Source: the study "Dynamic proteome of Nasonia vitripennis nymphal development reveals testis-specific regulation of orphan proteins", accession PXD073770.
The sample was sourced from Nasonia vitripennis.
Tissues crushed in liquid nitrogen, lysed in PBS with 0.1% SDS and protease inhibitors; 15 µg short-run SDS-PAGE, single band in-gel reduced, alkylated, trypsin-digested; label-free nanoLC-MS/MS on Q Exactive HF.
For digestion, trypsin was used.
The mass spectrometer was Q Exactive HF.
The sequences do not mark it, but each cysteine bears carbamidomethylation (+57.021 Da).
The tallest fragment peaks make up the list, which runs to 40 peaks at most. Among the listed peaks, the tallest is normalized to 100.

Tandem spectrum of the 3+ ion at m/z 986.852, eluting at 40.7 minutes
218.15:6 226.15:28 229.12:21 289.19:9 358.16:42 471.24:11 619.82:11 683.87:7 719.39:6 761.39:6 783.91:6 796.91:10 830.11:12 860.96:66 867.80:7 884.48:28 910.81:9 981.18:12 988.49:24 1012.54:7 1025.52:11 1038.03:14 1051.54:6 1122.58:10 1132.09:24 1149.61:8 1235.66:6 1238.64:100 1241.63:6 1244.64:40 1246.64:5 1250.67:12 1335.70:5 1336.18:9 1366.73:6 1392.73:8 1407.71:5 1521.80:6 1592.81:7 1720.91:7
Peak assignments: 218.15 y2, 226.15 internal PK, 229.12 b2, 289.19 y3, 358.16 b3, 471.24 b4, 619.82 y12^2, 683.87 y13^2, 719.39 y14^2, 761.39 b13^2, 783.91 y15^2, 796.91 b14^2, 860.96 b15^2, 867.80 y24^3, 884.48 y9, 910.81 y25^3, 981.18 precursor-NH3^3, 1012.54 y10, 1038.03 b18^2, 1132.09 y21^2, 1149.61 b10, 1238.64 y12, 1244.64 y23^2, 1366.73 y13, 1392.73 b12, 1592.81 b14, 1720.91 b15
Ranking:
1) VEELPKPQEVKDEAKPEQPANIAEAAK (prob. 99%)
Modified residues: none
Theoretical neutral mass: 2957.5346 Da
Intensity explained: 81%
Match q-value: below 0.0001
From protein: Uncharacterized protein (A0A7M7IMA8)
Residues: 400-426
Protein's organism: Nasonia vitripennis
Observed mass: 2957.534 Da